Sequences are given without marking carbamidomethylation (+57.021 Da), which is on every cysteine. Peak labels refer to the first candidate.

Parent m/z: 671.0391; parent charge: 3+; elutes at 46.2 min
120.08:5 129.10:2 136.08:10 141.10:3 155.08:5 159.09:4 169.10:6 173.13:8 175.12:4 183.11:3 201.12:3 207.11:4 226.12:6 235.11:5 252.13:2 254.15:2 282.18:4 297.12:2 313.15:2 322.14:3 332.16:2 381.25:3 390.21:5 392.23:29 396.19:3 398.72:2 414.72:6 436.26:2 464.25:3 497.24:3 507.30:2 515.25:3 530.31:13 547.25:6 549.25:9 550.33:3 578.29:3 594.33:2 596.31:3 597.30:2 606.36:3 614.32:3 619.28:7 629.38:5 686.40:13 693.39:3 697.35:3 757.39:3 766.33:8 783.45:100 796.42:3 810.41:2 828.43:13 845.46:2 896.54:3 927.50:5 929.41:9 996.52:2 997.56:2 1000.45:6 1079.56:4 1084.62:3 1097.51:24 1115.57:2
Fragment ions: imm(Y) = 136.08, int. PG = 155.08, y1 = 175.12, a2 = 207.11, int. PQ = 226.12, b2 = 235.11, int. PGV = 254.15, int. PLA = 282.18, int. SPQ = 313.15, b3 = 322.14, int. PLAV = 381.25, y8++ = 392.23, int. PQPL = 436.26, int. PQPLA = 507.30, y5 = 530.31, b5 = 547.25, int. PQPLAV = 606.36, y6 = 629.38, y7 = 686.40, b7 = 757.39, y8 = 783.45, b8-H2O = 810.41, b8 = 828.43, y9 = 896.54, b9 = 927.50, b10-H2O = 996.52, y11 = 1084.62, b11 = 1115.57
Match: YASPQPLAVSTLPGVGQVAR 99%
PTMs: none | Molecular formula: C90H147N25O27 | Calculated monoisotopic mass: 2010.0898 Da | Precursor mass error: +2.8 ppm | Matched intensity: 61% | Backbone bonds with an ion: 12 of 19 | Organism: Homo sapiens | Order not fixed by the main ion series: Y1-A2, P4-Q5, P6-L7, S10-T11, G16-A19

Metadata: Derived from Homo sapiens. MS2 fragmentation method: HCD.